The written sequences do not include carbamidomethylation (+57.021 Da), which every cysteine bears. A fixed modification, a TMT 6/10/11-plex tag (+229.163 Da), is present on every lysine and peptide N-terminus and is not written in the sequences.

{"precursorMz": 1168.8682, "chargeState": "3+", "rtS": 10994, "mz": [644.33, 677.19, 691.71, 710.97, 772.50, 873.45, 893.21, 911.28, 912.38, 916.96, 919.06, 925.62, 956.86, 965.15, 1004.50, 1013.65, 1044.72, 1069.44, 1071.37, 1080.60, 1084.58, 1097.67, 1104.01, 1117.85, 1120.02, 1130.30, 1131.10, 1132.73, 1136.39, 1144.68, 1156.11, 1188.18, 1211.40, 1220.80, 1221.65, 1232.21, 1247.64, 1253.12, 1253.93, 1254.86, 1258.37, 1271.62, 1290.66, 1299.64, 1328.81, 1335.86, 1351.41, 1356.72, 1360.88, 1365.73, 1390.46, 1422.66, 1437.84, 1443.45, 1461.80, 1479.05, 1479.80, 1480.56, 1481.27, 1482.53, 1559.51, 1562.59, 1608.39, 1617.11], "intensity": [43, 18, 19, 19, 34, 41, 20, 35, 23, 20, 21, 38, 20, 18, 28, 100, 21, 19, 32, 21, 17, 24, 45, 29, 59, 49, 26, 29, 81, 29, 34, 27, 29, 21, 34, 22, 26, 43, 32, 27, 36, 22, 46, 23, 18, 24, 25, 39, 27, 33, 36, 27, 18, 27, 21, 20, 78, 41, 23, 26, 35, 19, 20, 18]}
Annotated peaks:
y6: 644.33
y8: 772.50
y9: 873.45
b6: 925.62
y19 2+: 965.15
y20 2+: 1013.65
b19-H3PO4 2+: 1080.60
y22-H2O 2+: 1132.73
p-H3PO4 3+: 1136.39
b21-H2O 2+: 1221.65
b22-H3PO4 2+: 1232.21
y13: 1247.64
y26 2+: 1290.66
y14: 1360.88
y28 2+: 1437.84
b12-H2O: 1461.80
b12: 1479.80
b30-H2O 2+: 1608.39
b31-H3PO4 2+ or b30 2+: 1617.11
Rank 1: SGAWFFGSGPQQPSQDGT[Phospho]LSDTATGAGSEVPR
Probability: 35%
Not ruled out: SGAWFFGSGPQQPS[Phospho]QDGTLSDTATGAGSEVPR [30%]; SGAWFFGSGPQQPSQDGTLS[Phospho]DTATGAGSEVPR [10%]; SGAWFFGSGPQQPSQDGTLSDT[Phospho]ATGAGSEVPR [5%]
Same sequence; the site is what is uncertain.

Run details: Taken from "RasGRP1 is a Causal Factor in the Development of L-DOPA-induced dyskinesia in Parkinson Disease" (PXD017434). Origin (species): Mus musculus. Conditions of this sample: material: striatum; treatment: L-DOPA; extract: phosphopeptide enrichment (Fe-NTA). Protein cleavage by trypsin. The spectra come from Orbitrap Fusion, and fragmentation was by CID. MS2 resolution: low (0.5 m/z tolerance).